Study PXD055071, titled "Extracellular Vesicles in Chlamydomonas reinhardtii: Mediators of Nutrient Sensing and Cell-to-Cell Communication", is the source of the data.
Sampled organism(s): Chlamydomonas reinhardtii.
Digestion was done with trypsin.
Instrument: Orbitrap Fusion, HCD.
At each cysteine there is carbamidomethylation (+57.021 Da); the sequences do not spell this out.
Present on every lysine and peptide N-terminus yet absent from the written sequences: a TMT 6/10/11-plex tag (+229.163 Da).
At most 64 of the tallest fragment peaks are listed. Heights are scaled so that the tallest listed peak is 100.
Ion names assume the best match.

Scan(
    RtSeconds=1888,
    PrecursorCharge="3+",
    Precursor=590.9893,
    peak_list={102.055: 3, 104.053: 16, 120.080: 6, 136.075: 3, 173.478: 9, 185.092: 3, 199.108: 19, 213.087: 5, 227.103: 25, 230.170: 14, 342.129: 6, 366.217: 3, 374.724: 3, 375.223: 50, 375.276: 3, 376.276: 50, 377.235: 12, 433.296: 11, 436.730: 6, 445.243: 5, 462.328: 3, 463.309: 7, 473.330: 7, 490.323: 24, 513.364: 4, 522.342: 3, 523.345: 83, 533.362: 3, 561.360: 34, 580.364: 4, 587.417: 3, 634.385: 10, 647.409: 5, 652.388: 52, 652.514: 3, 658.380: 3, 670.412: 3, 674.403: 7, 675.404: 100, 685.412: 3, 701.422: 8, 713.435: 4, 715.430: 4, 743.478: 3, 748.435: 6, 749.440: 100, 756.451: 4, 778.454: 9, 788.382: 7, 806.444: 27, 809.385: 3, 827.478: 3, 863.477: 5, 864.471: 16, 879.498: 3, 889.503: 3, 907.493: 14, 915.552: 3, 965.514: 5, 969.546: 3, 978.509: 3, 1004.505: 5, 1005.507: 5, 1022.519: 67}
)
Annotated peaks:
y1 +K 376.276
y2 +F 523.345
y3 +E 652.388
y4 +P 749.440
y4++ 375.223
y5 +D 864.471
y6 +T 965.514
b1 +F 377.235
b2 +L 490.323
b3 +A 561.360
b4 +N 675.404
b5 +M 806.444
b6 +T 907.493
b7 +D 1022.519
y4-H2O++ 366.217
b4-NH3 658.380
b7-H2O 1004.505
a2 462.328
a3 533.362
a4 647.409
a5 778.454
a6 879.498
internal DP-CO 185.092
internal PE-CO 199.108
internal DP 213.087
internal PE 227.103
internal DPE 342.129
immonium E 102.055
immonium M 104.053
immonium F 120.080
tag ion 230.170
b7-H2O isotope 1005.507
Candidates, best first:
* FLANMTDPEFK 99%
Modified residues: only the fixed ones; Formula: C76[13C]8H129N15[15N]2O22S; Intensity explained: 83%; Cleavages seen: 10 of 10; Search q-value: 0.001